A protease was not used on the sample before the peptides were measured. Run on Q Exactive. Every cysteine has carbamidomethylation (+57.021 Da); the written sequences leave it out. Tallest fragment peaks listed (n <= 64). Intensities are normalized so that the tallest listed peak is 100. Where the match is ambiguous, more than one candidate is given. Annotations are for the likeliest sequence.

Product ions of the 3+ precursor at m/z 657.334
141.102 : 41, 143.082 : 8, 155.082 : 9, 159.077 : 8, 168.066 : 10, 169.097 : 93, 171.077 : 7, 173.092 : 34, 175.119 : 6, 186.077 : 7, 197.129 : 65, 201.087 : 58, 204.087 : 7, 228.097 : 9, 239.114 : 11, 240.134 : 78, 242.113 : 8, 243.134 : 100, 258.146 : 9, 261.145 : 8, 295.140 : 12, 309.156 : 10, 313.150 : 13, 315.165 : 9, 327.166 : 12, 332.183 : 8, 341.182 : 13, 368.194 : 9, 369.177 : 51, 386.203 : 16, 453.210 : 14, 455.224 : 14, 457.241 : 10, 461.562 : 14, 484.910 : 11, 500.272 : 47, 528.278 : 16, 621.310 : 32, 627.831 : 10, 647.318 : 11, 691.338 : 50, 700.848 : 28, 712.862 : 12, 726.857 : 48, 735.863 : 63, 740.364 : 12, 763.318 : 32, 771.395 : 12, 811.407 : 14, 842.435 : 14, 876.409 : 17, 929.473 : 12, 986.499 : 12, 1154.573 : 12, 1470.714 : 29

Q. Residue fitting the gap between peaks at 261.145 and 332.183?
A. Delta = 71.038; match: alanine (A) (residue mass 71.037).

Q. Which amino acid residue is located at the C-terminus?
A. Leucine or isoleucine [L/I].

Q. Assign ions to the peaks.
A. 261.145 [y2 +EI], 332.183 [y3 +A], 500.272 [y5 +PA], 315.165 [b3 +ADK], 386.203 [b4 +A], 771.395 [b8], 842.435 [b9 +A], 929.473 [b10 +S], 986.499 [b11 +G], 1154.573 [b13 +PA], 621.310 [b14++ +S], 1470.714 [b17 +ASA], 735.863 [b17++], 243.134 [y2-H2O], 368.194 [b4-H2O], 369.177 [b4-NH3], 242.113 [b5-H2O++], 691.338 [b16-H2O++], 726.857 [b17-H2O++], 811.407 [b19-NH3++], 159.077 [a2], 141.102 [internal PA-CO], 143.082 [internal AA], 155.082 [internal GP], 169.097 [internal PA], 173.092 [internal AE-CO], 201.087 [internal AE], 240.134 [internal APA], 313.150 [internal ASGP], 327.166 [internal PASA]

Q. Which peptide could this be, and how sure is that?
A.
#1 ADKADKAAASGPASASAPAAEI	99%

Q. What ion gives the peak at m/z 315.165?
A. What appears at m/z 315.165 is b3, namely the first 3 residues (ADK), charge 1+.

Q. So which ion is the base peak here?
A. The ion y2-H2O accounts for m/z 243.134: the last 2 residues (EI), charge 1+ after loss of water.

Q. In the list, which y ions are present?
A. y2, y3 and y5.